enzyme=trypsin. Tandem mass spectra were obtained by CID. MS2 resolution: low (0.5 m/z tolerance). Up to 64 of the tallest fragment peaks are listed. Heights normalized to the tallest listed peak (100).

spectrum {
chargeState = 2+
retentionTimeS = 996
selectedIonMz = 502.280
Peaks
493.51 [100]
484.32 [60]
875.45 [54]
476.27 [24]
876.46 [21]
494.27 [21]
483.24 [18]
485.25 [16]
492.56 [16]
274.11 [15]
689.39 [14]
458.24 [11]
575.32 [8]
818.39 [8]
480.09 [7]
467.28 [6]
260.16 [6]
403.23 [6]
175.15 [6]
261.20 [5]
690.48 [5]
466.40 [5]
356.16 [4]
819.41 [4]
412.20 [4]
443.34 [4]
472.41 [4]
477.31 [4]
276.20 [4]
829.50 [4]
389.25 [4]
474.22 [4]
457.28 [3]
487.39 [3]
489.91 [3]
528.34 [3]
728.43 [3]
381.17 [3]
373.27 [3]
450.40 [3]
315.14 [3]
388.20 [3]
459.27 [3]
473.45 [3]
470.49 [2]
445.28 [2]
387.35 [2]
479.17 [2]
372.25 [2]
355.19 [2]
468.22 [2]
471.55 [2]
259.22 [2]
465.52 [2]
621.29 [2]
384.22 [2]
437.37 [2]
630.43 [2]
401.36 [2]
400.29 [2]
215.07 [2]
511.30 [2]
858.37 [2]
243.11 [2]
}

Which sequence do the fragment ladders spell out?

With m/z 502.280 and charge 2+, the precursor has a neutral mass of 1002.545 Da.

The y-ion series, read from the C-terminus, with a start of 19.018 (water plus a proton):
y1 175.15: +156.13 = R
y2 276.20: +101.05 = T
y3 389.25: +113.05 = L/I
y4 476.27: +87.02 = S
y5 575.32: +99.05 = V
y6 689.39: +114.07 = N
y7 818.39: +129.00 = E
y8 875.45: +57.06 = G
MH+ - last y ion: 128.10 = K/Q

b series from the N-terminal end, starting value H+ (1.007):
b ion 315.14: +314.13 = tentatively K/Q + W, order unknown
b ion 528.34: +213.20 = tentatively G + R, or N + V, order unknown
b ion 728.43: +200.09 = tentatively A + E, or C + P, or L/I + S, or T + V, order unknown
b ion 829.50: +101.07 = T
The whole peptide (MH+ - H2O) lies 156.04 above the last b ion, matching R

KGENVSITR, calculated mass 1002.546 Da, is the peptide that was matched. These steps cannot tell L from I or K from Q.

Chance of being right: 0.99
Assignments:
mz,ion
175.15,y(1)
276.20,y(2)
389.25,y(3)
476.27,y(4)
575.32,y(5)
689.39,y(6)
818.39,y(7)
875.45,y(8)
315.14,b(3)
528.34,b(5)
728.43,b(7)
829.50,b(8)
372.25,y(3)-NH3
458.24,y(4)-H2O
412.20,b(4)-NH3
511.30,b(5)-NH3
493.51,prec-H2O²⁺
477.31,y(4) 13C
690.48,y(6) 13C
819.41,y(7) 13C
876.46,y(8) 13C